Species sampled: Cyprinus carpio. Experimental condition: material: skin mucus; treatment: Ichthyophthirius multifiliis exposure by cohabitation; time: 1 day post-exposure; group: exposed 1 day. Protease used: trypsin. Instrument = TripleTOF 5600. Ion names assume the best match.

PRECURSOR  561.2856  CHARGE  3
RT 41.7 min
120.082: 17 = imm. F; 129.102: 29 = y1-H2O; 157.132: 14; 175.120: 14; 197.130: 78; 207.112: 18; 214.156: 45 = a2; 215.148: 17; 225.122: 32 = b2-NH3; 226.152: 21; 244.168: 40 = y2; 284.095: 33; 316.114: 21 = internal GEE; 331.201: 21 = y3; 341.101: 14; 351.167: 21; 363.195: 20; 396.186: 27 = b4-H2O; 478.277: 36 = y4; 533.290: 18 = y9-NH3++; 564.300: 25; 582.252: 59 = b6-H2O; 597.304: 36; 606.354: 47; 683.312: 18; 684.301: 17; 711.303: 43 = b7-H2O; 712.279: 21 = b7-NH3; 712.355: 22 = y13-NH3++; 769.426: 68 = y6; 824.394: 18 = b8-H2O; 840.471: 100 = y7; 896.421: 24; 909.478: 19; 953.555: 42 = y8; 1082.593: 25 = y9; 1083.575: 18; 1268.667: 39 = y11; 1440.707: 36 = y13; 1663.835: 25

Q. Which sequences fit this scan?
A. QIGDGEEIAYKFSPK
Match confidence: 99%

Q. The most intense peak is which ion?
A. What appears at m/z 840.471 is y7, namely the last 7 residues (AYKFSPK), charge 1+.

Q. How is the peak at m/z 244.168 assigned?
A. The ion y2 accounts for m/z 244.168: the last 2 residues (PK), charge 1+.

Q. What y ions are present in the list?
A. y2, y3, y4, y6, y7, y8, y9, y11 and y13.